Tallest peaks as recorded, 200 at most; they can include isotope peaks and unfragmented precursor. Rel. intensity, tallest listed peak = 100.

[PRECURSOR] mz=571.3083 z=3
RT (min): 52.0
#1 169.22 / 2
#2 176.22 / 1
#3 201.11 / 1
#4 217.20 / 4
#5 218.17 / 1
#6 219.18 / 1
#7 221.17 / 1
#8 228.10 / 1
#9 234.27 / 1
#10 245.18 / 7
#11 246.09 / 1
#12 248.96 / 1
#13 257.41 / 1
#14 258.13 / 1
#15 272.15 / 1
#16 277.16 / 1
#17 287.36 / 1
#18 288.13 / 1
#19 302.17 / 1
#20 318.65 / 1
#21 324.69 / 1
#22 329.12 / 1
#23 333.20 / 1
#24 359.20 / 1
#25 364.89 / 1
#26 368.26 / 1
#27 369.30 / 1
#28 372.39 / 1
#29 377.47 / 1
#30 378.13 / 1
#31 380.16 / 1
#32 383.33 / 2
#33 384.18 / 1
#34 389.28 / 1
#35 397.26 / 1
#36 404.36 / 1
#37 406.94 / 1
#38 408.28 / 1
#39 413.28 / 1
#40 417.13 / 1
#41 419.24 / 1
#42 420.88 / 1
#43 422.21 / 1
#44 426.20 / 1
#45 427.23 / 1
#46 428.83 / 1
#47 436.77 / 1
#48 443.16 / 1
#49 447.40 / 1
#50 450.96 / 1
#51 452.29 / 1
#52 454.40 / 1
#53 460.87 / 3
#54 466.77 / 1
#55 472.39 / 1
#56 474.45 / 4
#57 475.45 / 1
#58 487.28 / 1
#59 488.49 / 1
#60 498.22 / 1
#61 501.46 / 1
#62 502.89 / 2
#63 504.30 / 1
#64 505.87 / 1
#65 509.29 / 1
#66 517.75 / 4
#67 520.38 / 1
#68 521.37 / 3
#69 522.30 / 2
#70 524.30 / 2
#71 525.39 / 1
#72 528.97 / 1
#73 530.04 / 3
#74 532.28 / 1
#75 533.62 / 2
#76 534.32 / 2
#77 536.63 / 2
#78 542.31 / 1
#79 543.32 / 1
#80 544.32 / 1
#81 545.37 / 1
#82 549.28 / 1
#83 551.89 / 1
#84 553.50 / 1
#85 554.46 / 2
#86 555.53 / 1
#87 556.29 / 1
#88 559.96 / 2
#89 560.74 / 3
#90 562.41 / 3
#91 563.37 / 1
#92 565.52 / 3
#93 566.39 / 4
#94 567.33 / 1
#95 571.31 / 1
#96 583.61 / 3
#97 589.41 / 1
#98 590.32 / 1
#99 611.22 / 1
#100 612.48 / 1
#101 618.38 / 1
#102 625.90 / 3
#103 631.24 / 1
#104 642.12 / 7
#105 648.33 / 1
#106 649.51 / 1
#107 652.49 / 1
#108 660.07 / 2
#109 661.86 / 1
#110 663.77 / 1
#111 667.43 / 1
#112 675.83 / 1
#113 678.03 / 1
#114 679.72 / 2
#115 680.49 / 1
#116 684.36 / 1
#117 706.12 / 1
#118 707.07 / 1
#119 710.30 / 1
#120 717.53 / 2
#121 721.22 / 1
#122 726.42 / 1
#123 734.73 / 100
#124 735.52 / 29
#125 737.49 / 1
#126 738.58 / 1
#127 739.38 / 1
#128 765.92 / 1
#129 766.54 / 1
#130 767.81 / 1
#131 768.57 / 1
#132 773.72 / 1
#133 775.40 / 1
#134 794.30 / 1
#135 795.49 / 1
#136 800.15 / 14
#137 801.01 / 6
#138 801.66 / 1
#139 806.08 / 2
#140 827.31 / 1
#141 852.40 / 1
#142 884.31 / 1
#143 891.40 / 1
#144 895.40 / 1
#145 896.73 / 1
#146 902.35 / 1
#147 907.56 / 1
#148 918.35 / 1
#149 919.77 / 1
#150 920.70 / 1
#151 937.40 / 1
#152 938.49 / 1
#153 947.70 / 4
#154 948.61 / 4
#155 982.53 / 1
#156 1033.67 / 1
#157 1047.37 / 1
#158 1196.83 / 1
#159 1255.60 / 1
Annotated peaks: 566.39 = y4+; 947.70 = y8+; 474.45 = y8++; 642.12 = y11++ +VHV; 734.73 = y14++ +GGA; 800.15 = y15++ +M; 245.18 = b2+ +IM; 383.33 = b8++; 217.20 = a2+; 567.33 = y4+ M+1
Proposed peptides: {"IMGGAVHVPGNLFFPR": "high, 99%"}
Mods: none | Elemental formula: C80H122N22O18S | Calculated mass: 1710.9028 Da | Error: +0.1 ppm | Share of listed intensity explained: 46% | Cleavages seen: 5 of 15 | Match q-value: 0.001 | Source protein: Inosineuridine preferring nucleoside hydrolase family protein (ACA1_101060, L8GG65) | Protein positions: 175-190 | Specificity: one end was not made by the enzyme | Order not shown by the fragments: G3-A5, V6-V8, P9-L12, F13-R16

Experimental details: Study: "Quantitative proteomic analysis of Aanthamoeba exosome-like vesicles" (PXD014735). Taxonomy: Acanthamoeba castellanii. Sample details: strain: ATCC 30010; material: extracellular vesicles from culture supernatant; medium: PYG medium (proteose peptone yeast extract glucose); extract: exosome-like vesicle protein, trypsin digest, desalted. Cleavage enzyme: trypsin. The mass spectrometer used was LTQ Orbitrap, with CID as the fragmentation method. Expect fragment mass errors of up to 0.5 m/z.